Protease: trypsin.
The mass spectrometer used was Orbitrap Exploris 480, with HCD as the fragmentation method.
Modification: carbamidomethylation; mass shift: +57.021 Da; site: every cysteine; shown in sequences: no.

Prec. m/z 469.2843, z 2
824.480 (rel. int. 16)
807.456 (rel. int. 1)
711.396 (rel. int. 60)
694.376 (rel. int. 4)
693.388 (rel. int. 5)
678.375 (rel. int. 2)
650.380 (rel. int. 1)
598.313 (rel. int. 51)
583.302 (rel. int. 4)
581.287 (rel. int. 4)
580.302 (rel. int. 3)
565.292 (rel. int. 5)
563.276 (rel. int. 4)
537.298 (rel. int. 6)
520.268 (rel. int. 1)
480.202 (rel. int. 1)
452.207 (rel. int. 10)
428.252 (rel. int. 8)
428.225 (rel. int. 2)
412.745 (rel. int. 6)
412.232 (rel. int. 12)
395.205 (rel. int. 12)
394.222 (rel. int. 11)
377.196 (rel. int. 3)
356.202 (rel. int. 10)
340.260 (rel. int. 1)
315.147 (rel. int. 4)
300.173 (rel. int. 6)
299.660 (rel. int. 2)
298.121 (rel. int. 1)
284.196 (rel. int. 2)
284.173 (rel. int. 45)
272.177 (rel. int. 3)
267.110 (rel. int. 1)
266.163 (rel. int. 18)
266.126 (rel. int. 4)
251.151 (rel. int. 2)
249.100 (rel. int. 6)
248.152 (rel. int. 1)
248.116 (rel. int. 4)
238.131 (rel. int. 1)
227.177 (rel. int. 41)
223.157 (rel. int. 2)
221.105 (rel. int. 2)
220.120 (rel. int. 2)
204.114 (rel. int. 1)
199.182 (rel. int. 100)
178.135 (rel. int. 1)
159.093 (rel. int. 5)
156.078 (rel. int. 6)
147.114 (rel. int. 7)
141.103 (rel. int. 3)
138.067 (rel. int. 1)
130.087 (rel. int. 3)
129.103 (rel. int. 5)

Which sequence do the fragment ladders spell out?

Since the precursor at m/z 469.2843 has charge 2+, its neutral mass is 936.554 Da.

y ladder, read from the C-terminal end, beginning with water plus a proton (19.018):
y1 147.114: +128.096 = K
y2 284.173: +137.059 = H
y3 412.232: +128.059 = Q
y4 598.313: +186.081 = W
y5 711.396: +113.083 = L/I
y6 824.480: +113.084 = L/I
Whole peptide (MH+) minus the last y ion: 113.08 = L/I

b ions read from the N-terminal end; the starting point is a proton (1.007):
b2 227.177: +226.170 = maybe L/I + L/I
b3 340.260: +113.083 = L/I

For the matched peptide, LLIWQHK, the calculated mass is 936.555 Da. The ladders do not distinguish L from I.

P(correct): 99%
Identified fragments: 147.114 y1, 284.173 y2, 412.232 y3, 598.313 y4, 299.660 y4(2+), 711.396 y5, 356.202 y5(2+), 824.480 y6, 412.745 y6(2+), 227.177 b2, 340.260 b3, 129.103 y1-H2O, 130.087 y1-NH3, 266.163 y2-H2O, 394.222 y3-H2O, 395.205 y3-NH3, 580.302 y4-H2O, 581.287 y4-NH3, 694.376 y5-NH3, 807.456 y6-NH3, 199.182 a2, 238.131 QH-CO internal, 266.126 QH internal, 272.177 IW-CO internal, 300.173 IW internal, 315.147 WQ internal, 452.207 WQH internal, 565.292 IWQH internal, 159.093 imm. W